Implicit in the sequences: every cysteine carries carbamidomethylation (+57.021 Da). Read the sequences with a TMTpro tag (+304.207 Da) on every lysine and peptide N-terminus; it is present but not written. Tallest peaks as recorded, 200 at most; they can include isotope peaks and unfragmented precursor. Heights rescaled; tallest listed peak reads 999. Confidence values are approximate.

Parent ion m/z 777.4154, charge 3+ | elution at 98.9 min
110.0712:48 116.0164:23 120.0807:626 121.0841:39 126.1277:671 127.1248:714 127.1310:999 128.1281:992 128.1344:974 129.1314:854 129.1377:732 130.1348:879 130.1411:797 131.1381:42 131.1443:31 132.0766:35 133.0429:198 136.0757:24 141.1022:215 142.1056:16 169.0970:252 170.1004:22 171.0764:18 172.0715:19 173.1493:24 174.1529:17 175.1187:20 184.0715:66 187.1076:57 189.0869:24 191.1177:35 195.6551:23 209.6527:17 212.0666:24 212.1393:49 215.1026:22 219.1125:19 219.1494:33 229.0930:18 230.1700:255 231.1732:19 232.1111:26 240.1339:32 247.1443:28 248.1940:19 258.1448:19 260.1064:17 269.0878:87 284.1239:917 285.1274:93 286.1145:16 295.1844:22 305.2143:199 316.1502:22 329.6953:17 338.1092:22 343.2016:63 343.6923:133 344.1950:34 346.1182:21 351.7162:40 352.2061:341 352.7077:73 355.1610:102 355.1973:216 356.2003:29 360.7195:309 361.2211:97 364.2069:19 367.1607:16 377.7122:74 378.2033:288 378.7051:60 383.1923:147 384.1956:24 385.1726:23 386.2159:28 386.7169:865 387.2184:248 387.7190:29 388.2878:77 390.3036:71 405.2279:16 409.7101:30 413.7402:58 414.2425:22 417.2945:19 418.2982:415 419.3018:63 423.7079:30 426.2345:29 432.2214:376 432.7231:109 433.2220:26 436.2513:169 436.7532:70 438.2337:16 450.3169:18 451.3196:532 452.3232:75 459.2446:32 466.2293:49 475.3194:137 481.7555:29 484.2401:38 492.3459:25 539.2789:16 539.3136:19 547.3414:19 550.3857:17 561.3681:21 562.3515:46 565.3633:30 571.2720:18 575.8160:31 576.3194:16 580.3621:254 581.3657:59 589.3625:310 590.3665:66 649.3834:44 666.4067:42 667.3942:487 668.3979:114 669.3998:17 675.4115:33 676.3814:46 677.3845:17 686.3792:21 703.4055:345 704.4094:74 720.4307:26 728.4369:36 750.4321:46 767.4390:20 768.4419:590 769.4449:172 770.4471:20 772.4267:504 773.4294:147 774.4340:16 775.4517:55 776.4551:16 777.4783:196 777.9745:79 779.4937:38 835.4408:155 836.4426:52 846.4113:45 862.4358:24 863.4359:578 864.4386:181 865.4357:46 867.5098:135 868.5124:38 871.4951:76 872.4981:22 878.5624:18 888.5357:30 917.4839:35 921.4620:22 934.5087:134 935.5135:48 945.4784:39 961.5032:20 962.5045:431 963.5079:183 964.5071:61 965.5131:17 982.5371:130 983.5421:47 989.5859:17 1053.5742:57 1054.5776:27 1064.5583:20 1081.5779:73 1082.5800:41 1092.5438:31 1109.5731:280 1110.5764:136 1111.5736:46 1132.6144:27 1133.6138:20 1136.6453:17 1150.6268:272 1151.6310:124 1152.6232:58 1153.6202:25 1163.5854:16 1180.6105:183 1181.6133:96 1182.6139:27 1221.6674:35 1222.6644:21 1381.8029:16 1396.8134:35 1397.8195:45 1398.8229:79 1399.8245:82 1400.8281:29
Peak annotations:
451.3196 → y1+ +K
580.3621 → y2+ +E
667.3942 → y3+ +S
768.4419 → y4+ +T
867.5098 → y5+ +V
982.5371 → y6+ +D
1053.5742 → y7+ +A
1150.6268 → y8+ +P
575.8160 → y8++
1221.6674 → y9+ +A
418.2982 → b1+ +L
475.3194 → b2+ +G
589.3625 → b3+ +N
703.4055 → b4+ +N
863.4359 → b5+ +C
962.5045 → b6+ +V
1109.5731 → b7+ +F
1180.6105 → b8+ +A
562.3515 → y2-H2O+
649.3834 → y3-H2O+
750.4321 → y4-H2O+
1132.6144 → y8-H2O+
862.4358 → y13-H2O++
686.3792 → b4-NH3+
846.4113 → b5-NH3+
945.4784 → b6-NH3+
1092.5438 → b7-NH3+
1163.5854 → b8-NH3+
390.3036 → a1+
561.3681 → a3+
675.4115 → a4+
835.4408 → a5+
934.5087 → a6+
1081.5779 → a7+
141.1022 → int(AP-CO)
169.0970 → int(AP)
171.0764 → int(TS-H2O)
172.0715 → int(GN)
187.1076 → int(DV-CO)
189.0869 → int(TS)
191.1177 → int(FA-CO)
215.1026 → int(DV)
219.1125 → int(FA)
219.1494 → int(VF-CO)
229.0930 → int(NN)
232.1111 → int(CV-CO)
240.1339 → int(APA)
247.1443 → int(VF)
260.1064 → int(CV)
284.1239 → int(PAD)
286.1145 → int(GNN)
316.1502 → int(DVT)
355.1610 → int(APAD)
383.1923 → int(PADV)
484.2401 → int(PADVT)
571.2720 → int(PADVTS)
120.0807 → F immonium
133.0429 → C(cam) immonium
305.2143 → whole tag
126.1277 → reporter ion
127.1248 → reporter ion
127.1310 → reporter ion
128.1281 → reporter ion
128.1344 → reporter ion
129.1314 → reporter ion
129.1377 → reporter ion
130.1348 → reporter ion
130.1411 → reporter ion
131.1381 → reporter ion
131.1443 → reporter ion
121.0841 → F immonium isotope
142.1056 → int(AP-CO) isotope
170.1004 → int(AP) isotope
285.1274 → int(PAD) isotope
384.1956 → int(PADV) isotope
419.3018 → b1+ isotope
452.3232 → y1+ isotope
576.3194 → y8++ isotope
581.3657 → y2+ isotope
590.3665 → b3+ isotope
668.3979 → y3+ isotope
669.3998 → y3+ 2nd isotope
704.4094 → b4+ isotope
769.4449 → y4+ isotope
770.4471 → y4+ 2nd isotope
836.4426 → a5+ isotope
864.4386 → b5+ isotope
865.4357 → b5+ 2nd isotope
868.5124 → y5+ isotope
935.5135 → a6+ isotope
963.5079 → b6+ isotope
964.5071 → b6+ 2nd isotope
965.5131 → b6+ 3rd isotope
983.5421 → y6+ isotope
1054.5776 → y7+ isotope
1082.5800 → a7+ isotope
1110.5764 → b7+ isotope
1111.5736 → b7+ 2nd isotope
1133.6138 → y8-H2O+ isotope
1151.6310 → y8+ isotope
1181.6133 → b8+ isotope
1182.6139 → b8+ 2nd isotope
1222.6644 → y9+ isotope
Likeliest peptide: LGNNCVFAPADVTSEK (very strong)
Mods: only the fixed ones
Formula: C89[13C]14H166N22[15N]4O32S
Theoretical neutral mass: 2329.2233 Da
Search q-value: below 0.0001
Precursor neutral mass: 2329.224 Da
Order not shown by the fragments: none

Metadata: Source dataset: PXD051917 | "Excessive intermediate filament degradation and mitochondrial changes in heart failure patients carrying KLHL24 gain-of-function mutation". Sample organism: Homo sapiens. Cleavage enzyme: trypsin. Note that the data were acquired on Orbitrap Exploris 480 with HCD fragmentation.